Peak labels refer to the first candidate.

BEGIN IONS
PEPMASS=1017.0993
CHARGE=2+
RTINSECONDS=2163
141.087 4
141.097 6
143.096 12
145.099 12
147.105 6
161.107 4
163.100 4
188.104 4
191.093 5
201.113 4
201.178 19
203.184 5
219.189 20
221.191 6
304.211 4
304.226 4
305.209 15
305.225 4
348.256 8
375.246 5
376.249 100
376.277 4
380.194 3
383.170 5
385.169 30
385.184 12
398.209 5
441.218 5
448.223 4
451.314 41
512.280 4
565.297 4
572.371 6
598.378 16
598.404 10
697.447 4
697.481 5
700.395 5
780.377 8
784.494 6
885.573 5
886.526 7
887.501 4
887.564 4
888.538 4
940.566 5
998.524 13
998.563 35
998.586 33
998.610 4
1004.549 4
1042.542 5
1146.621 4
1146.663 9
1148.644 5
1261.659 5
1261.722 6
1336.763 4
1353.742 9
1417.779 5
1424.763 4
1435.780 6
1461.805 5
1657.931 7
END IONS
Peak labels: 451.314 -> y1 +K(itraq8), 598.378 -> y2 +F, 697.447 -> y3 +V, 784.494 -> y4 +S, 1146.663 -> y7 +FNT, 1261.659 -> y8 +D, 1461.805 -> y10 +SL, 1657.931 -> y12 +PV, 376.249 -> b1 +(itraq8)-A, 572.371 -> b3 +PV, 887.501 -> b6 +SLD, 1148.644 -> b8 +FN, 1435.780 -> b11 +TSV, 1417.779 -> b11-H2O, 348.256 -> a1
Best match: (itraq8)-APVSLDFNTSVFK(itraq8), 99%
Modifications: an iTRAQ 8-plex tag on the N-terminus and an iTRAQ 8-plex tag on K13; Formula: C80[13C]14H149N21[15N]2O26; Theoretical neutral mass: 2032.1455 Da; Precursor error: +19.0 ppm; Backbone bonds with an ion: 9 of 12; Source protein: Ketol-acid reductoisomerase, chloroplastic (Ahy_A08g039902, A0A445BXM8); Residues: 79-91; Species: Arachis hypogaea; Measured neutral mass: 2032.184 Da; Stretches of unproven order: P2-V3, S4-L5, F7-N8

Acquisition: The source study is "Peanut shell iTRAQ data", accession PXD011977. Organism of origin: Arachis hypogaea. Sample conditions: run type: fraction series; material: shell; extract: high-pH reversed-phase peptide fraction; itraq channels: mixed treatment conditions. Proteins were proteolysed with trypsin. The data come from TripleTOF 5600.